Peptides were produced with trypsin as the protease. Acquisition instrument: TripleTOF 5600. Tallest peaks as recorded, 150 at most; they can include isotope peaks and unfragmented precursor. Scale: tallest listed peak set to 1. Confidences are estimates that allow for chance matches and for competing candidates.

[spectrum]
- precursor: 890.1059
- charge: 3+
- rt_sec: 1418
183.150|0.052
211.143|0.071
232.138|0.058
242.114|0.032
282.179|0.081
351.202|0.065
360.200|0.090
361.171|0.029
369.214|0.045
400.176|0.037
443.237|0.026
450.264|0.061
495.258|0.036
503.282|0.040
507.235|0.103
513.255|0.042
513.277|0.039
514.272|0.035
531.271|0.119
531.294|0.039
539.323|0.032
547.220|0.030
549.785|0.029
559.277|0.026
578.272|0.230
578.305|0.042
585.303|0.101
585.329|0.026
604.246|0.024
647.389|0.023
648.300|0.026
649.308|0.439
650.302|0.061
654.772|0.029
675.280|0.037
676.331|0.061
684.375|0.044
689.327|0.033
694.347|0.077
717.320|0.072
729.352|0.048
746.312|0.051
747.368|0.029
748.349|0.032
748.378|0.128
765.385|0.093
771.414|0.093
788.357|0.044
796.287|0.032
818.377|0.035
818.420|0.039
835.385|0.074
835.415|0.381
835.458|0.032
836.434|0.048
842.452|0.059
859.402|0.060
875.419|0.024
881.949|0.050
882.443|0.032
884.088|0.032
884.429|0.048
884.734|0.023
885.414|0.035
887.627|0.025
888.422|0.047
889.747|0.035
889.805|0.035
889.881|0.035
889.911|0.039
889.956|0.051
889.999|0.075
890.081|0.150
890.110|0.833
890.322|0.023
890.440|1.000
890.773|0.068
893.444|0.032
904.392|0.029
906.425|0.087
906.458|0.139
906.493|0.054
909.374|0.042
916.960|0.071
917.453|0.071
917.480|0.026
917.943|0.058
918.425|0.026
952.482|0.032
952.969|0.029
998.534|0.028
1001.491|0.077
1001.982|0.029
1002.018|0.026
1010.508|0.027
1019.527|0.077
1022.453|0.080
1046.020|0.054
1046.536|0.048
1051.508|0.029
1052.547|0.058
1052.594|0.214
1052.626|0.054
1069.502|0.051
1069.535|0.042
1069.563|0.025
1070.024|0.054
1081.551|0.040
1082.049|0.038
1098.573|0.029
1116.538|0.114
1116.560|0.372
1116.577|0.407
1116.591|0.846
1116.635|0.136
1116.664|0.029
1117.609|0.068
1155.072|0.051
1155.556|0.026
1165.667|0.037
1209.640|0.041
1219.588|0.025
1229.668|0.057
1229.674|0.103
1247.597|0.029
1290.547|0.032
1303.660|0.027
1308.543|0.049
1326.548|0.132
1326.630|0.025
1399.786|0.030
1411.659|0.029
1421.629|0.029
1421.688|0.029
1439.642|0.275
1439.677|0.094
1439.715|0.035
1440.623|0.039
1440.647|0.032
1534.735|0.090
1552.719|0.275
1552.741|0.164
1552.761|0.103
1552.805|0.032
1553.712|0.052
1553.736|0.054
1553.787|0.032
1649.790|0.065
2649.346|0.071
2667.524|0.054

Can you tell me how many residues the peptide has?
Its length is 27 residues.

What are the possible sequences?
TSATGIYAAGDC(+57.02)TGLLPLASVAAM(+15.99)QGR
Confidence in the match: firm, 99%

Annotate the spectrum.
parent+++ iso1 at 890.440, parent+++ at 890.110, y6+ at 649.308, y11+ at 1116.577, y8+ at 835.415, b15+ at 1439.642, y5+ at 578.272, b16+ at 1552.741, y9+ at 906.458, b14+ at 1326.548, y7+ at 748.378, b6+ at 531.271, y4+ at 507.235, b8+ at 765.385, y8-CH4SO+ at 771.414, y3+ at 360.200, b16-H2O+ at 1534.735, b7+ at 694.347, y10+ at 1019.527, int. LP at 211.143, y18++ at 916.960, parent+++ iso2 at 890.773, b17+ at 1649.790, b7-H2O+ at 676.331, y9-CH4SO+ at 842.452, y2+ at 232.138, y12+ at 1229.668, int. LP-CO at 183.150, b14-H2O+ at 1308.543, parent-H2O+++ iso1 at 884.429, y9-H2O+ at 888.422, int. PLAS at 369.214, y7-CH4SO+ at 684.375, y21++ at 1069.535, a6+ at 503.282, b9-H2O+ at 818.420, b6-H2O+ at 513.277, y12-CH4SO+ at 1165.667, b5-H2O+ at 400.176, y5-CH4SO+ at 514.272, y8-NH3+ at 818.377, b3-H2O+ at 242.114, parent-H2O+++ at 884.088, b10+ at 893.444, y19++ at 952.482, int. PLASVA at 539.323, y14+ at 1399.786, a15+ at 1411.659, b4+ at 361.171, y11-H2O++ at 549.785, b8-H2O+ at 747.368, y11-H2O+ at 1098.573, b15-H2O+ at 1421.629, y4-CH4SO+ at 443.237, b10-H2O+ at 875.419